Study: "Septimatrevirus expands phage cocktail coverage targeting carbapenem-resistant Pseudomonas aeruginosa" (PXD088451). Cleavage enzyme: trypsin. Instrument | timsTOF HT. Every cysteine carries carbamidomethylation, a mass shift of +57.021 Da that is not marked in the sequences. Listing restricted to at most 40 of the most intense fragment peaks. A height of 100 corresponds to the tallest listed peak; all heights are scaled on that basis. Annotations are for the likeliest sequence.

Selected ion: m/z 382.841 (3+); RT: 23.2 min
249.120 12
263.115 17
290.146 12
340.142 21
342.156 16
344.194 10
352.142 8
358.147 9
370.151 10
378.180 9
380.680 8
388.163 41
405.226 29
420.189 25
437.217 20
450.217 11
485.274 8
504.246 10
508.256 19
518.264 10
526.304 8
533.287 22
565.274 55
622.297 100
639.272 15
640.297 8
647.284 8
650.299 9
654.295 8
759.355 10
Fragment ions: y2 +DR at 290.146, y3 +F at 437.217, y4 +A at 508.256, y5 +G at 565.274, y6 +G at 622.297, y7 +H at 759.355, b3 +HSY at 388.163, b4++ +H at 263.115, b6 +GG at 639.272, y3-NH3 at 420.189, b3-H2O at 370.151
Candidates, best first:
1. HSYHGGAFDR [99%]
Molecular formula: C50H67N17O15
Theoretical neutral mass: 1145.5003 Da
Share of listed intensity explained: 59%
Cleavages seen: 6 of 9